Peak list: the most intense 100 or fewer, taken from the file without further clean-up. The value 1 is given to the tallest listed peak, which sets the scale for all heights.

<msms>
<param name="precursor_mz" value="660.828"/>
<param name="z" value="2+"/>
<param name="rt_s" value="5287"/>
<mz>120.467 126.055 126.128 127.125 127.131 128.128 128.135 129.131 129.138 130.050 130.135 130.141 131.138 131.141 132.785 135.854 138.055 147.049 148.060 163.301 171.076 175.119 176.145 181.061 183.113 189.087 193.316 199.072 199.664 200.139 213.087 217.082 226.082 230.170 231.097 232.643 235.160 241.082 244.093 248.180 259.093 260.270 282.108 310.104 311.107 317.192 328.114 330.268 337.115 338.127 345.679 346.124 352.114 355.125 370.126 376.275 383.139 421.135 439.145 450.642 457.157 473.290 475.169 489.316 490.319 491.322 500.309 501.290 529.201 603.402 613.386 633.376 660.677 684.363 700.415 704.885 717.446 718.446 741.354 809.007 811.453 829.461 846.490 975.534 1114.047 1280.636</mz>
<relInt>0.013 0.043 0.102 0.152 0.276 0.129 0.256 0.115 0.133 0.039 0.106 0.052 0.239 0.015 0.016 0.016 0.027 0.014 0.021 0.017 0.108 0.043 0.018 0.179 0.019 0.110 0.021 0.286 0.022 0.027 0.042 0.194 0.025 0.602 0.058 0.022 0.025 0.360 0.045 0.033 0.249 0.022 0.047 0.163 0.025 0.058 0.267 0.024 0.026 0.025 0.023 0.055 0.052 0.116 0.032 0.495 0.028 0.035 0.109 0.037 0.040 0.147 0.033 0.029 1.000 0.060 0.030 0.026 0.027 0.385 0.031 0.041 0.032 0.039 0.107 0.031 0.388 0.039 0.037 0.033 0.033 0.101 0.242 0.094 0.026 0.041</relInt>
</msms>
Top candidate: ESEEENLNK[TMT6plex]
Estimated confidence: almost certain, 99%
Close rivals: none found
Elemental formula: C51[13C]4H90N13[15N]O23 | Share of listed intensity explained: 77% | Bonds covered: 7 of 8 | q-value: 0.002 | Protein match: Double-stranded RNA-binding protein Staufen homolog 1 (STAU1, O95793) | Location: 175-183 | Species: Homo sapiens | Precursor neutral mass: 1319.641 Da | Residues the ladder does not order: E1-S2
Assigned peaks:
- reporter, 126.128
- reporter, 127.125
- reporter, 127.131
- reporter, 128.128
- reporter, 128.135
- reporter, 129.131
- reporter, 129.138
- reporter, 130.135
- reporter, 130.141
- reporter, 131.138
- reporter, 131.141
- a2, 189.087
- b2-18, 199.072
- b2, 217.082
- int EN-18, 226.082
- tag ion, 230.170
- int EE-28, 231.097
- int EE-18, 241.082
- int EN, 244.093
- int EE, 259.093
- b3-18, 328.114
- b3, 346.124
- y1, 376.275
- b4-18, 457.157
- y2-17, 473.290
- b4, 475.169
- y2, 490.319
- y2 iso1, 491.322
- y3, 603.402
- y4-17, 700.415
- y4, 717.446
- y4 iso1, 718.446
- y5-17, 829.461
- y5, 846.490
- y6, 975.534

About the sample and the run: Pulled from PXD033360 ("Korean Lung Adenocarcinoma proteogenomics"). The sample was obtained from Homo sapiens. Conditions of this sample: material: lung tissue; clinical group: never-smoker lung adenocarcinoma without EGFR or ALK alteration; extract: tryptic peptides, high-pH reversed-phase fraction, global proteome; fraction: 14. The protease used was trypsin. Acquisition: HCD on Q Exactive.